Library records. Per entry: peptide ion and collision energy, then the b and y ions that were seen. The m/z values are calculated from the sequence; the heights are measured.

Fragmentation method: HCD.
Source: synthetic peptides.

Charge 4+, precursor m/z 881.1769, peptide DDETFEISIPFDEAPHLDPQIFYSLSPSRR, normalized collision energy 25
175.1190: 3 = y1, 231.0612: 8 = b2
360.1038: 11 = b3, 461.1514: 11 = b4
608.2198: 6 = b5, 638.3391: 2 = y16(3+)
705.0323: 2 = y18(3+), 725.8937: 13 = y12(2+)
737.2625: 19 = b6, 792.3975: 3 = y20(3+)
824.7484: 100 = y21(3+), 839.9492: 3 = y14(2+)
850.3465: 8 = b7, 862.4431: 22 = y22(3+)
891.4537: 41 = y23(3+), 929.1484: 27 = y24(3+)
957.0051: 14 = y16(2+), 972.1627: 14 = y25(3+)
992.5236: 5 = y17(2+), 1021.1854: 10 = y26(3+)
1054.8680: 5 = y27(3+), 1057.0449: 6 = y18(2+)
1114.5583: 3 = y19(2+), 1236.6189: 30 = y21(2+)
1293.1610: 2 = y22(2+), 1336.6770: 5 = y23(2+)
1450.7802: 2 = y12

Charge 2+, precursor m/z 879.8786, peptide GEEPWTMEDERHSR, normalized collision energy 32
175.1190: 20 = y1, 187.0713: 24 = b2
262.1510: 11 = y2, 316.1139: 6 = b3
399.2099: 23 = y3, 555.3110: 12 = y4
684.3536: 32 = y5, 700.2937: 5 = b6
722.3253: 100 = y11(2+), 786.8466: 35 = y12(2+)
799.3806: 8 = y6, 1059.4636: 6 = y8
1075.4037: 5 = b9, 1160.5114: 5 = y9
1360.5474: 8 = b11

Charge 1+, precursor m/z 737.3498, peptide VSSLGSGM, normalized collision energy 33
150.0583: 33 = y1, 187.1077: 48 = b2
207.0798: 100 = y2, 274.1397: 85 = b3
294.1118: 61 = y3, 351.1333: 67 = y4
464.2173: 70 = y5, 551.2494: 33 = y6
638.2814: 24 = y7

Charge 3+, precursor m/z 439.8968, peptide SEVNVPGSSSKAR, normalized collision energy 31
175.1190: 3 = y1, 217.0819: 40 = b2
274.6612: 1 = y5(2+), 316.1503: 3 = b3
318.1772: 2 = y6(2+), 346.6879: 4 = y7(2+)
395.2143: 100 = y8(2+), 444.7485: 11 = y9(2+)
461.2831: 3 = y4, 501.7700: 3 = y10(2+)
548.3151: 5 = y5, 551.3042: 4 = y11(2+)
635.3471: 7 = y6, 692.3686: 20 = y7
789.4213: 82 = y8, 888.4897: 3 = y9

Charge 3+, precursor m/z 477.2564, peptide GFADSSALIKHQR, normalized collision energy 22
205.0972: 15 = b2, 276.1343: 3 = b3
440.2365: 2 = y3, 520.3040: 9 = y9(2+)
568.3314: 1 = y4, 577.8174: 27 = y10(2+)
613.3360: 100 = y11(2+)

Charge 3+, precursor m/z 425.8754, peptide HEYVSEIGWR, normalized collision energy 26
175.1190: 13 = y1, 266.1555: 8 = y4(2+)
267.1088: 14 = b2, 308.6399: 1 = b5(2+)
361.1983: 11 = y2, 418.2197: 100 = y3
430.1721: 24 = b3, 529.2405: 31 = b4
531.3038: 47 = y4, 616.2725: 8 = b5
660.3464: 14 = y5, 745.3151: 42 = b6
747.3784: 7 = y6

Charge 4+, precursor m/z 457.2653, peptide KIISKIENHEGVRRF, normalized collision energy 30
166.0863: 12 = y1, 242.1863: 13 = b2
317.6928: 12 = y5(2+), 355.2704: 3 = b3
382.2141: 2 = y6(2+), 419.5547: 5 = y10(3+)
442.3024: 3 = b4, 450.7436: 5 = y7(2+)
462.2530: 27 = y11(3+), 491.2637: 58 = y12(3+)
507.7650: 20 = y8(2+), 528.9584: 100 = y13(3+)
566.6530: 10 = y14(3+), 570.3973: 2 = b5
572.2863: 48 = y9(2+), 628.8284: 67 = y10(2+)
692.8759: 25 = y11(2+), 736.3918: 80 = y12(2+)
792.9339: 13 = y13(2+)

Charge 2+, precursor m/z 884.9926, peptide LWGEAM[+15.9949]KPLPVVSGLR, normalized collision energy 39
175.1190: 12 = y1, 300.1707: 11 = b2
345.2245: 3 = y3, 357.1921: 5 = b3
432.2565: 6 = y4, 486.2347: 2 = b4
531.3250: 4 = y5, 533.3426: 1 = y10(2+)
557.2719: 1 = b5, 630.3933: 1 = y6
727.4461: 27 = y7, 840.5302: 6 = y8
937.5829: 100 = y9, 1065.6779: 14 = y10

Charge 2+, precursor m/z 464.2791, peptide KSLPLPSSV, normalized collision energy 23
118.0863: 23 = y1, 205.1183: 34 = y2
216.1343: 2 = b2, 292.1503: 6 = y3
318.7076: 6 = b6(2+), 329.2183: 22 = b3
362.2236: 3 = b7(2+), 389.2031: 93 = y4
405.7396: 3 = b8(2+), 426.2711: 5 = b4
502.2871: 5 = y5, 539.3552: 100 = b5
599.3399: 26 = y6, 636.4079: 7 = b6
712.4240: 2 = y7, 723.4399: 34 = b7
810.4720: 35 = b8

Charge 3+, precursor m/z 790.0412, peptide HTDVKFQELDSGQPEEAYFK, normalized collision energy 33
147.1128: 18 = y1, 239.1139: 28 = b2
294.1812: 32 = y2, 354.1408: 15 = b3
428.7192: 4 = b7(2+), 442.2134: 20 = y7(2+)
453.2092: 32 = b4, 457.2445: 24 = y3
493.2405: 8 = b8(2+), 528.2817: 25 = y4
549.7825: 10 = b9(2+), 581.3042: 10 = b5
607.2960: 17 = b10(2+), 650.8120: 3 = b11(2+)
657.3243: 17 = y5, 679.3228: 10 = b12(2+)
692.3250: 14 = y12(2+), 728.3726: 5 = b6
743.3521: 18 = b13(2+), 786.3668: 7 = y6
856.4312: 8 = b7, 883.4196: 100 = y7
920.9210: 3 = b16(2+), 956.4396: 3 = b17(2+)
958.4573: 3 = y16(2+), 985.4738: 8 = b8
1011.4782: 3 = y8, 1065.5049: 2 = y18(2+)
1068.4996: 15 = y9, 1098.5579: 4 = b9
1116.0288: 2 = y19(2+), 1155.5317: 20 = y10
1213.5848: 4 = b10, 1270.5586: 21 = y11
1357.6383: 3 = b12, 1383.6427: 7 = y12
1485.6969: 6 = b13, 1512.6853: 4 = y13